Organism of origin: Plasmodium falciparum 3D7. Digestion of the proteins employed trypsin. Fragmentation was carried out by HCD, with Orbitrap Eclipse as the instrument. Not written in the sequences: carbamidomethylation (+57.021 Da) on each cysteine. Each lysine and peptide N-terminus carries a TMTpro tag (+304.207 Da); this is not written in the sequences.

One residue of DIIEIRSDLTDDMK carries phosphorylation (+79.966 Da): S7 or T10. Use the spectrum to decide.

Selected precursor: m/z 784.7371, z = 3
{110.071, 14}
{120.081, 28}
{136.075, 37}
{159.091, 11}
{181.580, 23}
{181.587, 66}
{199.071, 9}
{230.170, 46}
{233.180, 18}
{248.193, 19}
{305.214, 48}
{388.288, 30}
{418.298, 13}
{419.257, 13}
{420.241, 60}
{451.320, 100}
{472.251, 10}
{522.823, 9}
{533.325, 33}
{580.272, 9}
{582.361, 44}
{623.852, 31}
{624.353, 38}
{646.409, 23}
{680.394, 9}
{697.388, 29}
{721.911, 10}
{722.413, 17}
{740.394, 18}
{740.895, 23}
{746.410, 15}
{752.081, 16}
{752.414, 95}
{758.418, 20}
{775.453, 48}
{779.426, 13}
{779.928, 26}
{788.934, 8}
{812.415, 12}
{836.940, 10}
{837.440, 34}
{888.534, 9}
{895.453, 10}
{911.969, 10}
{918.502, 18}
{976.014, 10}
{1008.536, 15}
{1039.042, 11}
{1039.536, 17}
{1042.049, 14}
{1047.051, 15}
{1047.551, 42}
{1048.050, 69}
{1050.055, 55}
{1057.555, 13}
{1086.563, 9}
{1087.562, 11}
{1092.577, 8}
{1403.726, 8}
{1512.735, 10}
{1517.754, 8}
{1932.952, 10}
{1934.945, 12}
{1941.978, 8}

On the basis of b8^2+ at 623.852 and b9^2+ at 680.394, the site that fits is T10, not S7. Answer: T10 (DIIEIRSDLT[+79.9663]DDMK).

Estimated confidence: near certain, 99%
Ions assigned: 305.214 -> whole tag, 420.241 -> b1, 451.320 -> y1, 472.251 -> int. IRSD, 522.823 -> b6^2+, 533.325 -> b2, 582.361 -> y2, 623.852 -> b8^2+, 624.353 -> b8^2+ isotope, 646.409 -> b3, 680.394 -> b9^2+, 697.388 -> y3, 721.911 -> b10-H3PO4^2+, 722.413 -> b10-H3PO4^2+ isotope, 740.394 -> y10-H3PO4^2+, 740.895 -> y10-H3PO4^2+ isotope, 752.081 -> prec-H3PO4^3+, 775.453 -> b4, 779.426 -> b11-H3PO4^2+, 812.415 -> y4, 836.940 -> b12-H3PO4^2+, 888.534 -> b5, 895.453 -> y5-H3PO4, 1008.536 -> y6-H3PO4, 1932.952 -> y13